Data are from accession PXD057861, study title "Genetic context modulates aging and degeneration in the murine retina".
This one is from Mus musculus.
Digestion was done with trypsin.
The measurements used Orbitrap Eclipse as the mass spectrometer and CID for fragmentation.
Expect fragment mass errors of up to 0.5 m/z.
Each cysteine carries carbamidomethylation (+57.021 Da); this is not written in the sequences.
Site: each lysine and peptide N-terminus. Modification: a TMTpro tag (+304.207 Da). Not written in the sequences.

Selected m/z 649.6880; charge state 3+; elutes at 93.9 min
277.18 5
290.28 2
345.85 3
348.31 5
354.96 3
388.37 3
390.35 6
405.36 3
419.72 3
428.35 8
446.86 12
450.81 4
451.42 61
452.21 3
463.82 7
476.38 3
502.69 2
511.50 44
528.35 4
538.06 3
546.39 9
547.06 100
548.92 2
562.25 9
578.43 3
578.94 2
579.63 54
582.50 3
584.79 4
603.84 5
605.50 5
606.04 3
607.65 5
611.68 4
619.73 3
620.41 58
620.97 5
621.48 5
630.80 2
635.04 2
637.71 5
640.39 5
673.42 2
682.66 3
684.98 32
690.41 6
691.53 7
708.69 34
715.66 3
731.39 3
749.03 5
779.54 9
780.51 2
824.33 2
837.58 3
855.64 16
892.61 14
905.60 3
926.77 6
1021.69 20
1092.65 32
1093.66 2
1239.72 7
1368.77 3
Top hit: TNQMLEAFEQK
ID confidence: confident
Modifications: only the fixed ones | Chemical formula: C73[13C]14H141N17[15N]4O26S | Precursor mass error: -0.3 ppm | Explained intensity: 79% | Measured neutral mass: 1946.042 Da | Stretches of unproven order: T1-M4
Ion assignments: y2++ (290.28), y3++ (354.96), y4++ (428.35), b5++ (446.86), y1 (451.42), y5++ (463.82), b6++ (511.50), y6++ (528.35), b7++ (547.06), y2 (579.63), b8++ or a3 (620.41), b9++ (684.98), y3-NH3 (691.53), y3 (708.69), b10++ (749.03), b4 (779.54), b4 13C (780.51), y4-H2O (837.58), y4 (855.64), b5 (892.61), y5 (926.77), b6 (1021.69), b7 (1092.65), b7 13C (1093.66), b8 (1239.72), b9 (1368.77)